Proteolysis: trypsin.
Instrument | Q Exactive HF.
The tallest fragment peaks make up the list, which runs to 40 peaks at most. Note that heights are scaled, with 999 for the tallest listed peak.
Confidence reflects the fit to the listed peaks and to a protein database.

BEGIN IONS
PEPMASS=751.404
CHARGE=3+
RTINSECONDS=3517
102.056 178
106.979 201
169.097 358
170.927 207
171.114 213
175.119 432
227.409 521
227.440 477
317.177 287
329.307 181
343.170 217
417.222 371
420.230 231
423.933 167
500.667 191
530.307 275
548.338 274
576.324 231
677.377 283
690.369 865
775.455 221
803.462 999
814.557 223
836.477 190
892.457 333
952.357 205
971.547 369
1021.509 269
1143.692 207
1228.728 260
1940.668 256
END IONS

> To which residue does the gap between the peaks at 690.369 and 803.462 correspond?
A gap of 113.093 fits leucine or isoleucine (L/I), residue mass 113.084.

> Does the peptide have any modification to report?
Yes, record an iTRAQ 8-plex tag on the N-terminus.

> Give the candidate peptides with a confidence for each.
#1 [+304.2054]-DGVGGLPAFLENTFIGNAR - 0.99

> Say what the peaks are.
803.46 [b6+], 690.37 [b5+], 175.12 [y1+], 417.22 [y4+], 971.55 [b8+], 169.10 [internal PA], 892.46 [y8+], 677.38 [y6+], 530.31 [y5+], 548.34 [a3+], 1021.51 [y9+], 576.32 [b3+], 343.17 [y3-NH3+], 171.11 [internal GL], 102.06 [Imm-E]